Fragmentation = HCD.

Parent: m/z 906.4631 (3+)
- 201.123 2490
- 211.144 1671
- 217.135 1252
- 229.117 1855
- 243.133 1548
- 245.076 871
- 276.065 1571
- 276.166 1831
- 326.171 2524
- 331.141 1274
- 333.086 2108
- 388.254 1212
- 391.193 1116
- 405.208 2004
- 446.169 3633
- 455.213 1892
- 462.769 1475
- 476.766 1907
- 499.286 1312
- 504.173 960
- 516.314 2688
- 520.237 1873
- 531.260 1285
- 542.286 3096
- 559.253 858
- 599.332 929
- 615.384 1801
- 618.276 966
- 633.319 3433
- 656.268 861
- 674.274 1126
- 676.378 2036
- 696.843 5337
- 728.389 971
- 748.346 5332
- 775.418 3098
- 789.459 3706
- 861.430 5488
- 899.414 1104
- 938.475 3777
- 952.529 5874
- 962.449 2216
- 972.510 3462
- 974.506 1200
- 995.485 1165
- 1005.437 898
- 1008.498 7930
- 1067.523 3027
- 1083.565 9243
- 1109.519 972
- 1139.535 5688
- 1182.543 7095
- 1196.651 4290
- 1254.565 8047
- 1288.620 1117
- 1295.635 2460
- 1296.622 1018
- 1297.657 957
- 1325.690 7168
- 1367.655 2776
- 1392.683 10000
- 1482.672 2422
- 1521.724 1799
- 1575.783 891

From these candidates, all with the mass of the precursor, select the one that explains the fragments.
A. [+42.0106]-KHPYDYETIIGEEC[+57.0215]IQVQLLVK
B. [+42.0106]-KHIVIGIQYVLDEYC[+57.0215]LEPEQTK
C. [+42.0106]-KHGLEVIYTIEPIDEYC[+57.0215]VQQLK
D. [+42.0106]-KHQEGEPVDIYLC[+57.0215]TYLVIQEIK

Candidate C. b and y ions that find a matching peak: 0 for A, 0 for B, 15 for C and 0 for D.

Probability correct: 90%
Marked peaks: y11 1392.683 | b9 1083.565 | b11 1325.690 | y9 1182.543 | y11 2+ 696.843 | b10 1196.651 | y7 938.475 | y6 775.418 | b9 2+ 542.286 | y8 1067.523 | y4 516.314 | int PID 326.171 | y10 1295.635 | int EPID 455.213 | y5 615.384 | y12 1521.724 | y4-NH3 499.286 | y3 388.254 | int PIDEY 618.276